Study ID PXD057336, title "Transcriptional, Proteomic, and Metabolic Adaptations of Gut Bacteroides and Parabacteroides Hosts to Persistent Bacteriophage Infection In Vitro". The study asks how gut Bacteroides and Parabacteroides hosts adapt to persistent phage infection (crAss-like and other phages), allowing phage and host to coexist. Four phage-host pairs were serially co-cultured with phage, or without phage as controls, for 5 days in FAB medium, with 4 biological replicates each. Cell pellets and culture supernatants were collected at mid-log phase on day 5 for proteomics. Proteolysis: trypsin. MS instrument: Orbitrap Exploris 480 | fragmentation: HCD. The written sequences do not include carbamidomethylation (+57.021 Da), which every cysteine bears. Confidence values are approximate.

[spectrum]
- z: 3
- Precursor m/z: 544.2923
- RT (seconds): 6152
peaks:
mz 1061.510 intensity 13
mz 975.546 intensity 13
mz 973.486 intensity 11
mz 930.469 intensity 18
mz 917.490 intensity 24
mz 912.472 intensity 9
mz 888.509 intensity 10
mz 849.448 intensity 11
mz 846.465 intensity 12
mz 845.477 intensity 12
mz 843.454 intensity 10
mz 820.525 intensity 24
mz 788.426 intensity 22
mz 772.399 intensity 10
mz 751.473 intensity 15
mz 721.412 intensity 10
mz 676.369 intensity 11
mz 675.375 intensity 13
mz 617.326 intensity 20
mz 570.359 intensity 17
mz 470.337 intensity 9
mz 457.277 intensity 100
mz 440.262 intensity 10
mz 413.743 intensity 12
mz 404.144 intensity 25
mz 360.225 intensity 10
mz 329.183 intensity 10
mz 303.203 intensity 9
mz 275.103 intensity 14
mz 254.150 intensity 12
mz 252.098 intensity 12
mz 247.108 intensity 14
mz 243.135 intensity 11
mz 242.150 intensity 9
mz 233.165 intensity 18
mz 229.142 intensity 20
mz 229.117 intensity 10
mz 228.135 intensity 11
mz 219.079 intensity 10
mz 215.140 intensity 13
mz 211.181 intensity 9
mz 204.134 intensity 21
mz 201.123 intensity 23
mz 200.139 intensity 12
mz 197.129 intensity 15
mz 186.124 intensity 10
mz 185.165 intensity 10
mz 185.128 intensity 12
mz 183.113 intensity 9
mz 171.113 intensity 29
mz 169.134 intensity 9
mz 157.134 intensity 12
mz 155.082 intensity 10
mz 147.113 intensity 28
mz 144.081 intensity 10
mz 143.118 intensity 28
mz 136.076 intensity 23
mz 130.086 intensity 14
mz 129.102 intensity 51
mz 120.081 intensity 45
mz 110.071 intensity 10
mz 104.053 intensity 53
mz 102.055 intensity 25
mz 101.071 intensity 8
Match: MGNLKDLASMIPGVGK (prob. 0.99)
Formula: C70H123N19O21S2
Monoisotopic mass: 1629.8582 Da
Precursor error: -1.9 ppm
Intensity explained: 38%
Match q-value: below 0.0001
Annotated peaks: 457.277 [y5], 104.053 [M immonium], 129.102 [y1-H2O], 147.113 [y1], 788.426 [y8], 204.134 [y2], 229.142 [y5²⁺], 930.469 [b9], 570.359 [y6], 130.086 [y1-NH3], 1061.510 [b10], 254.150 [int(PGV)], 186.124 [y2-H2O], 772.399 [b7], 360.225 [y4], 912.472 [b9-H2O], 303.203 [y3]